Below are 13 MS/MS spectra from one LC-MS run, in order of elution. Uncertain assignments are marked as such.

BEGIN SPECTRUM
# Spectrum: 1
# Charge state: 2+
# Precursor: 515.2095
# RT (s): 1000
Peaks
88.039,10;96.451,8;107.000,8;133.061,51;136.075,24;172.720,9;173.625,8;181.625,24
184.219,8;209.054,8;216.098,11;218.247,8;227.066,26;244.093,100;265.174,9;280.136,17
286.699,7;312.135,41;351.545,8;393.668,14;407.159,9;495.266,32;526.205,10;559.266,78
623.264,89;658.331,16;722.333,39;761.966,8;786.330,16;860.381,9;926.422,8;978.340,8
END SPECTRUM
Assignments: 526.205 y4; 623.264 y5; 312.135 y5++; 786.330 y6; 393.668 y6++; 244.093 b2; 407.159 b3; 559.266 y5-CH4SO; 280.136 y5-CH4SO++; 722.333 y6-CH4SO; 227.066 b2-NH3; 88.039 a1; 216.098 a2; 136.075 immonium Y
Call: DQYPM(+15.99)M(+15.99)GR
Certainty: 55%

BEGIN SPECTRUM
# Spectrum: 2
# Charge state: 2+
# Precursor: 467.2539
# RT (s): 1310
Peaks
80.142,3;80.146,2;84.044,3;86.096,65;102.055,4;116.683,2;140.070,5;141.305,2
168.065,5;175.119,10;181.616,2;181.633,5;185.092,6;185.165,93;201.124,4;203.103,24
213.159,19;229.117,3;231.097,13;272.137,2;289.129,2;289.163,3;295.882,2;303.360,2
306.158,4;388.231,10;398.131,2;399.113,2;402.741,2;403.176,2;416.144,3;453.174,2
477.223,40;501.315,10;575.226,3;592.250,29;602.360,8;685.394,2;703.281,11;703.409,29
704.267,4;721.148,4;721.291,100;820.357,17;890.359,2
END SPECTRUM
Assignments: 175.119 y1; 289.163 y2; 388.231 y3; 501.315 y4; 602.360 y5; 703.409 y6; 231.097 b2; 272.137 y2-NH3; 685.394 y6-H2O; 203.103 a2; 84.044 immonium E-H2O; 86.096 immonium L/I; 102.055 immonium E
Call: TETTLVNR
Certainty: 98%
Elemental formula: C38H68N12O15; Precursor error: +0.6 ppm

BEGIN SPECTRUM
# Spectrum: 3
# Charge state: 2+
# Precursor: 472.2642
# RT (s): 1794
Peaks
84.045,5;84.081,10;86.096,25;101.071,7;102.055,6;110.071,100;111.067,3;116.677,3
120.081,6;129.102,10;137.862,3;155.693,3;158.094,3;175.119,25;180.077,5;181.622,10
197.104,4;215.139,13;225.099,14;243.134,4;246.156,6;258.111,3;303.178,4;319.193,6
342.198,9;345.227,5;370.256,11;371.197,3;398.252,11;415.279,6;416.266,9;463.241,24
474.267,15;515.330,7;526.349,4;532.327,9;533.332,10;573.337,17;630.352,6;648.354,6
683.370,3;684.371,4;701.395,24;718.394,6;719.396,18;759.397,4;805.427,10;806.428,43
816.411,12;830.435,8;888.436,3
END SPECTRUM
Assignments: 175.119 y1; 246.156 y2; 345.227 y3; 474.267 y4; 573.337 y5; 701.395 y6; 830.435 y7; 243.134 b2; 371.197 b3; 158.094 y1-NH3; 684.371 y6-NH3; 342.198 y6-H2O++; 215.139 a2; 84.045 immonium E-H2O; 86.096 immonium L/I; 101.071 immonium Q; 102.055 immonium E
Call: LEQVEVAR
Certainty: 99%
Elemental formula: C40H70N12O14; Precursor error: +0.4 ppm
Another precursor seems to contribute: RAGLKEEDVLQR (3+), giving 303.178 y2; 398.252 b4; 515.330 y4; 526.349 b5; 759.397 y6

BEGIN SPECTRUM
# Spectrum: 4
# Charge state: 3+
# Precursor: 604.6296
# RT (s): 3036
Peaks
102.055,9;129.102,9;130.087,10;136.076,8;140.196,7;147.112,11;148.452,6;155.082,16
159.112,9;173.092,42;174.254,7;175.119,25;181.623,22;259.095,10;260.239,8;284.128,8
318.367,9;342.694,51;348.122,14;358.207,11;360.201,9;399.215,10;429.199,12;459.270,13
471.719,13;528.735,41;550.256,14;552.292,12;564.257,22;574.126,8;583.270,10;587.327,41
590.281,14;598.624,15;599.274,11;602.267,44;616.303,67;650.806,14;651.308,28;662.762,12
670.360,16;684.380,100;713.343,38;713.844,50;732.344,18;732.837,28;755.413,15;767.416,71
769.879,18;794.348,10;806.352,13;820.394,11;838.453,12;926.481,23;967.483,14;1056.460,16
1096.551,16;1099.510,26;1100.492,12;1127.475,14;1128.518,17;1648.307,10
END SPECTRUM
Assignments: 175.119 y1; 399.215 y3; 670.360 y6; 767.416 y7; 838.453 y8; 967.483 y9; 1096.551 y10; 820.394 y15++; 173.092 b2; 155.082 b2-H2O; 284.128 b3-H2O; 599.274 b6-H2O; 598.624 precursor-H2O+++; 429.199 internal-VEEA; 102.055 immonium E
Call: ATEEVSVEEAPGLTSHR
Certainty: 99%
Elemental formula: C75H122N22O30; Precursor error: -1.5 ppm

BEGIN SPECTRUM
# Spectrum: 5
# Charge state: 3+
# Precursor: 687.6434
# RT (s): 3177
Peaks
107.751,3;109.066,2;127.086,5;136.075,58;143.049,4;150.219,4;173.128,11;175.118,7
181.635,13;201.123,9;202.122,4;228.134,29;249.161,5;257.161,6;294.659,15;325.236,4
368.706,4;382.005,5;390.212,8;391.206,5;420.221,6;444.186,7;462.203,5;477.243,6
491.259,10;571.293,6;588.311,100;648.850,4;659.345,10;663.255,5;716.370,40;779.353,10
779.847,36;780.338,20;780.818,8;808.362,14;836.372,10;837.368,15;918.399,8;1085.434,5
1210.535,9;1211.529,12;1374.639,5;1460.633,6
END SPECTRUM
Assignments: -
Call: unidentified

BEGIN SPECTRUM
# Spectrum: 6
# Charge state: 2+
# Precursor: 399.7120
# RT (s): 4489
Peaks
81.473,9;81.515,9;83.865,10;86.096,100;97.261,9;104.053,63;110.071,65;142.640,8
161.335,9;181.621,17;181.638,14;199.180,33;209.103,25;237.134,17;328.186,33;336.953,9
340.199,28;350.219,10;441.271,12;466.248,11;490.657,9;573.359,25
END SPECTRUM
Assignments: -
Call: no reliable match

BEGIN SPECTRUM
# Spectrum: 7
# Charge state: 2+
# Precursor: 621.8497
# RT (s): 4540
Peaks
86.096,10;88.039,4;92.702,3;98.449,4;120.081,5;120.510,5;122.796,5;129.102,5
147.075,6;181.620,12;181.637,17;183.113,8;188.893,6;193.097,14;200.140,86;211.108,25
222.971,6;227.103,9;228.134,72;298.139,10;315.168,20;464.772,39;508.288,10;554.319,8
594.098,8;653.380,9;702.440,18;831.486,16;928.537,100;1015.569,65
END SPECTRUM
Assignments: 831.486 y6; 928.537 y7; 464.772 y7++; 1015.569 y8; 508.288 y8++; 228.134 b2; 315.168 b3; 211.108 b2-NH3; 298.139 b3-NH3; 200.140 a2; 86.096 immonium L/I
Call: NLSPLTWKQR
Certainty: 70%

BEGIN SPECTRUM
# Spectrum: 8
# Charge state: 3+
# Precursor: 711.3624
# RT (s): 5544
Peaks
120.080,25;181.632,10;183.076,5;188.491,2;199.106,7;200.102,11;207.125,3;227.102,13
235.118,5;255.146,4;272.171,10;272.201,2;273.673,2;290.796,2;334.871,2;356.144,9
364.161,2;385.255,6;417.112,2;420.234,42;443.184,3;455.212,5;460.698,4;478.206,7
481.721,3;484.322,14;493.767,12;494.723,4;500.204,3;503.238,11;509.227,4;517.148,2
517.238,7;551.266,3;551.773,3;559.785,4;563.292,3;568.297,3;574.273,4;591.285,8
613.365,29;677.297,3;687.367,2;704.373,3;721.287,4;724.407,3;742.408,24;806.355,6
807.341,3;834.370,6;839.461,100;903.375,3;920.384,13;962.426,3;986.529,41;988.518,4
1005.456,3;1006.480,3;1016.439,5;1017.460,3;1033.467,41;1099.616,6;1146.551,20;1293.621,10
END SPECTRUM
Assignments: -
Call: no reliable match

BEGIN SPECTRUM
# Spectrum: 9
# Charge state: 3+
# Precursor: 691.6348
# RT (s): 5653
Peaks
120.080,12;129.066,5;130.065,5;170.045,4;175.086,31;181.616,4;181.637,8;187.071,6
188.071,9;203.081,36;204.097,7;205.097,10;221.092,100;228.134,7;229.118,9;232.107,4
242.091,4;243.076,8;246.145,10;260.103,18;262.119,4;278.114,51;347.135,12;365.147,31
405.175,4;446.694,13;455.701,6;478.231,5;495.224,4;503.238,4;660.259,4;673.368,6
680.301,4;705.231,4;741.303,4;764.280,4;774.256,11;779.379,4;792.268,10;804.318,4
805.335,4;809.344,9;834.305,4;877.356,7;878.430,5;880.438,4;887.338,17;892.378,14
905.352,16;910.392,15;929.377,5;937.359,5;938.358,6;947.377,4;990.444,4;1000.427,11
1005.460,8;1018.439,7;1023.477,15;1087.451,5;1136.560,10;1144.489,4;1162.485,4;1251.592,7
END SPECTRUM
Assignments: -
Call: none found

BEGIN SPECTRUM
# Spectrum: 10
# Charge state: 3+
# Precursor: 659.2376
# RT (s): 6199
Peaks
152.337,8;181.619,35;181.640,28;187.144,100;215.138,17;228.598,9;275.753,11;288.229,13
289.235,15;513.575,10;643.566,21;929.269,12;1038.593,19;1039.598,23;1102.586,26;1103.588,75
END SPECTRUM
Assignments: -
Call: unassigned

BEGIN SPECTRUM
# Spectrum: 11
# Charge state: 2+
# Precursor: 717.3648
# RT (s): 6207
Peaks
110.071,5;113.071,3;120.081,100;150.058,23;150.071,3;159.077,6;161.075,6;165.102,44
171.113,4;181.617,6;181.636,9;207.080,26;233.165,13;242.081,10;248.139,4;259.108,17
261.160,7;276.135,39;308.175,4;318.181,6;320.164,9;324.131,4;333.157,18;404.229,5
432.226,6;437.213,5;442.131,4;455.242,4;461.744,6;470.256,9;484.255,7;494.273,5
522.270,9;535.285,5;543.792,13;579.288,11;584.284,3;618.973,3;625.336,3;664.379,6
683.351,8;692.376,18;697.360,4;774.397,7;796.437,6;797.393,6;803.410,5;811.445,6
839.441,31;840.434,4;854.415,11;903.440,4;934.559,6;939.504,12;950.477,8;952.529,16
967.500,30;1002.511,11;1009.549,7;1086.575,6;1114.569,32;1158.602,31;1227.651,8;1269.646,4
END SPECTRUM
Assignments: -
Call: not identified

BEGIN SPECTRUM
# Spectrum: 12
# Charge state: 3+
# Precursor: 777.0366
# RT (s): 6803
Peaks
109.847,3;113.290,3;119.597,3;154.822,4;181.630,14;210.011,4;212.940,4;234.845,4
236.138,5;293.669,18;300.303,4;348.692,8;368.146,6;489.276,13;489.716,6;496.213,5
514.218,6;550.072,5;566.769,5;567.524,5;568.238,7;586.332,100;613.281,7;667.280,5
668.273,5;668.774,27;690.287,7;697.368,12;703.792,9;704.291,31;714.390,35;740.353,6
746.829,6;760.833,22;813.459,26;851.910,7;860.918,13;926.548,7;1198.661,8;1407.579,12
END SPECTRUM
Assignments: -
Call: unidentified

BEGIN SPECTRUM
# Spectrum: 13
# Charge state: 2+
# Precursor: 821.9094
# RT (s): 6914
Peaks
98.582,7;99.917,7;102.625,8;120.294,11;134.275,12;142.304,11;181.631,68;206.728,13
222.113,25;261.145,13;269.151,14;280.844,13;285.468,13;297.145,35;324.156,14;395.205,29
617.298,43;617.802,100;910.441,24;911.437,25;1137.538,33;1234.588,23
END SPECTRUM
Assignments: -
Call: no confident match

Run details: Sample source (organism): Arabidopsis thaliana. Sample details: genotype: DCS1 overexpression (YFP tag); treatment: immunoprecipitation bait DCS1 (YFP tag). Proteolytic enzyme: trypsin. Mass spectrometer: Orbitrap Fusion. Fragmentation method: HCD.